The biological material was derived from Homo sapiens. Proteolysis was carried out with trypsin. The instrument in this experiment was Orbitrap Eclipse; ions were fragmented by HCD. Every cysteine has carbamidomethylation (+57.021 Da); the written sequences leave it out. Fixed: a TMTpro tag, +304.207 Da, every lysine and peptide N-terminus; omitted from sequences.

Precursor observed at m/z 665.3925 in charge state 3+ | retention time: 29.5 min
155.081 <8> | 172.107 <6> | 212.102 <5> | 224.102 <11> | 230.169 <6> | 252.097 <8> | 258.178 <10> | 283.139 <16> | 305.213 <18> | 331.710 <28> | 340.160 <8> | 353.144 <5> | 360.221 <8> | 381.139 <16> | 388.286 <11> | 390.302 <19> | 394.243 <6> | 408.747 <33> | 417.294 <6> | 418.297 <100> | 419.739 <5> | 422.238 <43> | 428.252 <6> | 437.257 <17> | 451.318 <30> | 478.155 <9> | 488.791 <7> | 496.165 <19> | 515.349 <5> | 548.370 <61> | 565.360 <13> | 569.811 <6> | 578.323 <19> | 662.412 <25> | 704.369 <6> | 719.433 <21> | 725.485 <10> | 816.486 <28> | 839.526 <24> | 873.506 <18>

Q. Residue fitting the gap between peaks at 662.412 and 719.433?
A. The gap comes to 57.021. The residue that fits is glycine (G), residue mass 57.021.

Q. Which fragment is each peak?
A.
m/z 451.318: y1+
m/z 565.360: y2+
m/z 662.412: y3+
m/z 331.710: y3++
m/z 719.433: y4+
m/z 360.221: y4++
m/z 816.486: y5+
m/z 408.747: y5++
m/z 873.506: y6+
m/z 437.257: y6++
m/z 578.323: y9++
m/z 418.297: b1+
m/z 515.349: b2+
m/z 725.485: b4+
m/z 839.526: b5+
m/z 569.811: y9-NH3++
m/z 390.302: a1+
m/z 155.081: int. PG
m/z 212.102: int. NP
m/z 283.139: int. PGQ
m/z 340.160: int. PGQG
m/z 422.238: int. PPLN
m/z 305.213: cleaved tag

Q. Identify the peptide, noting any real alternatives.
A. {"IPPLNPGQGPGPNK": 0.99}

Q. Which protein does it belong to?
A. pre-mRNA 3' end processing protein WDR33 (WDR33, Q9C0J8), residues 943 to 956.

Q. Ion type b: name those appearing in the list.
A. b1, b2, b4 and b5.

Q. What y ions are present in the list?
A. y1, y2, y3, y4, y5, y6 and y9.